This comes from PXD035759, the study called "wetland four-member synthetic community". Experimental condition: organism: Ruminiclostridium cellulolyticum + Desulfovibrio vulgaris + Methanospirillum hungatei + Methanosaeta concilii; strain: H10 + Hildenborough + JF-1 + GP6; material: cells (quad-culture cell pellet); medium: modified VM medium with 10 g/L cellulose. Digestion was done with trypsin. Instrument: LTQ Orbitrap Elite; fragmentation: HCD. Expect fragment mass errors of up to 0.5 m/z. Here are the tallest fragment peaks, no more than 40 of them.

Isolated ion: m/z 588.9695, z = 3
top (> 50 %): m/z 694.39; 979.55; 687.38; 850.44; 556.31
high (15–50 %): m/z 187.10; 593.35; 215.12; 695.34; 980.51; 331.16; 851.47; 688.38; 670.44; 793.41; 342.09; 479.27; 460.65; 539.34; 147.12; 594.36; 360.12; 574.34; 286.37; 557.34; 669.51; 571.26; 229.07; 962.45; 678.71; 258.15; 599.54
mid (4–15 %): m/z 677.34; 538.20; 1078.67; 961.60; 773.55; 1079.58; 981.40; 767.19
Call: TLINNMVEGVTNGFQK
Probability: 0.99
Monoisotopic mass: 1763.8876 Da
Precursor error: -0.5 ppm
Cleavages seen: 10 of 15
Protein match: Large ribosomal subunit protein uL6 (rplF, B8I7Z4)
Location: 71-86
Order not fixed by the main ion series: T1-L2, I3-N5, G13-Q15
Assigned peaks:
147.12	y1
187.10	a2
215.12	b2
258.15	y2-NH3
479.27	y4
556.31	b5
557.34	b5 M+1
593.35	y5
594.36	y5 M+1
677.34	y6-NH3
687.38	b6
688.38	b6 M+1
694.39	y6
695.34	y6 M+1
793.41	y7
850.44	y8
851.47	y8 M+1
962.45	y9-NH3
979.55	y9
980.51	y9 M+1
1078.67	y10